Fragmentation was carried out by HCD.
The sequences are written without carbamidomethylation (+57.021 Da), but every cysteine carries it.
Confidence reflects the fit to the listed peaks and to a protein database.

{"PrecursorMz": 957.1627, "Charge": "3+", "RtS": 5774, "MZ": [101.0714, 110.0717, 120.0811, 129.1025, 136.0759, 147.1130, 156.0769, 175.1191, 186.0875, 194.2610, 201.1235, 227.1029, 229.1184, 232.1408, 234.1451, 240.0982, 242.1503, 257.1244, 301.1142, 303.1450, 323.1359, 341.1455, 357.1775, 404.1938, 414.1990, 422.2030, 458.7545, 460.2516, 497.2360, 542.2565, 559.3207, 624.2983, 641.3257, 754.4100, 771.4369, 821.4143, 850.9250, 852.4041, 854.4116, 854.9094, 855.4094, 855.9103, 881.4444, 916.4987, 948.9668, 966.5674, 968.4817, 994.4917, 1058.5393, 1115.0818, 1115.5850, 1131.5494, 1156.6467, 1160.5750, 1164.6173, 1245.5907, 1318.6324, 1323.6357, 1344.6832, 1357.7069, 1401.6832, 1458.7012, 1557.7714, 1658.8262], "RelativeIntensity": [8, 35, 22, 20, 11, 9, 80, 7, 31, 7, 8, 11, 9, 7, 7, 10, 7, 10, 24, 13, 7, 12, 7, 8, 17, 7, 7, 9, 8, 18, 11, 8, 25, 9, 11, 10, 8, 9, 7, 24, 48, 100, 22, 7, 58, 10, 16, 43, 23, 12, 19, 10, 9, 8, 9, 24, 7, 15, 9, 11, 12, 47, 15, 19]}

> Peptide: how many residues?
Length: 25 residues.

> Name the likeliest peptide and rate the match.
{"NADLQVLKPEPELVYEDLRGSVTFH": "99%"}

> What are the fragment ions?
y(1) at 156.08; y(2) at 303.15; y(3) at 404.19; y(8) at 916.50; y(8)++ at 458.75; y(10) at 1160.58; y(11) at 1323.64; y(15)++ at 881.44; y(17)++ at 994.49; y(18)++ at 1058.54; y(19)++ at 1115.08; y(20)++ at 1164.62; b(2) at 186.09; b(3) at 301.11; b(4) at 414.20; b(5) at 542.26; b(6) at 641.33; b(7) at 754.41; b(24)++ at 1357.71; b(6)-NH3 at 624.30; b(17)-H2O++ at 968.48; int VT at 201.12; int PE at 227.10; int DL at 229.12; int LQ at 242.15; int DLQ at 357.18; immonium Q at 101.07; immonium H at 110.07; immonium F at 120.08; immonium Y at 136.08; y(19)++ isotope at 1115.59

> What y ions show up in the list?
y1, y2, y3, y8, y10, y11, y15, y17, y18, y19 and y20.

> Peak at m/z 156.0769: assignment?
The signal at m/z 156.0769 is annotated y(1): the last residue (H), charge 1+.

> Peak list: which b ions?
b2, b3, b4, b5, b6, b7 and b24.